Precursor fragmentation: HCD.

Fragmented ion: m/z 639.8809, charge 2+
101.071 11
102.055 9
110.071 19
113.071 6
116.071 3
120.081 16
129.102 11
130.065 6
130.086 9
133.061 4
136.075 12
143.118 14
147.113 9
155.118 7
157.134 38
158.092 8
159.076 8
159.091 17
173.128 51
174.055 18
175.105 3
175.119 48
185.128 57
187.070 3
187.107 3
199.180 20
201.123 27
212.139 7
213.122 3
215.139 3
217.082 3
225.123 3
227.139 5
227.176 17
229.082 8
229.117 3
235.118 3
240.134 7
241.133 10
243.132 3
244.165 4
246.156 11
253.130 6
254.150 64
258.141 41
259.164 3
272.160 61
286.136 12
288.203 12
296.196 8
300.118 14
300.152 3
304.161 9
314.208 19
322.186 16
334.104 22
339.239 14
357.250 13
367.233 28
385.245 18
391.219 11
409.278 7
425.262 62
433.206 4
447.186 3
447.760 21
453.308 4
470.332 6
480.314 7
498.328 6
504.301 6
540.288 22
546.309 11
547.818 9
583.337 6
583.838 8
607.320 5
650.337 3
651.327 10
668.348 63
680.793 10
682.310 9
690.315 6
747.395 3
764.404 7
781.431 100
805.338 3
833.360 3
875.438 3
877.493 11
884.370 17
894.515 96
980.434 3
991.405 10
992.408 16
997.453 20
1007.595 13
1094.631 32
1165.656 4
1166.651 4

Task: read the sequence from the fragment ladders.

With a charge of 2+, the precursor at m/z 639.8809 amounts to 1277.747 Da as a neutral molecule.

y ions in order from the C-terminus, measured from water plus a proton (19.018):
y1 175.119: +156.101 = R
y2 288.203: +113.084 = L/I
y3 425.262: +137.059 = H
y4 540.288: +115.026 = D
y5 668.348: +128.060 = Q
y6 781.431: +113.083 = L/I
y7 894.515: +113.084 = L/I
y8 1007.595: +113.080 = L/I
y9 1094.631: +87.036 = S
Mass difference, last y ion to MH+: 184.12 = possibly A + L/I

Reading from the N-terminal end, the b series starts at a proton (1.007):
b2 185.128: +184.121 = possibly A + L/I
b3 272.160: +87.032 = S
b4 385.245: +113.085 = L/I
b5 498.328: +113.083 = L/I

Result: <gap 184.121>SLLLQDHLR, incomplete where a mass is shown. L is written for L/I.

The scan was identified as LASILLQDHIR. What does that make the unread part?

- LA: calculated 184.121, observed 184.121
Calculated mass 1277.746 Da; observed 1277.747 Da.

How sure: confident
Peak labels: 101.07: Imm-Q, 110.07: Imm-H, 157.13: a(2), 158.09: y(1)-NH3, 159.08: int AS, 173.13: int SI-CO, 175.12: y(1), 185.13: b(2), 199.18: int IL-CO, 201.12: int SI, 227.18: int IL, 244.17: a(3), 254.15: b(3)-H2O, 272.16: b(3), 288.20: y(2), 296.20: int SIL-H2O, 314.21: int SIL, 357.25: a(4), 367.23: b(4)-H2O, 385.25: b(4), 391.22: y(6)^2+, 425.26: y(3), 447.76: y(7)^2+, 470.33: a(5), 480.31: b(5)-H2O, 498.33: b(5), 504.30: y(8)^2+, 540.29: y(4), 547.82: y(9)^2+, 583.34: y(10)^2+, 583.84: y(10)^2+ 13C, 650.34: y(5)-H2O, 668.35: y(5), 764.40: y(6)-NH3, 781.43: y(6), 877.49: y(7)-NH3, 894.52: y(7), 1007.60: y(8), 1094.63: y(9)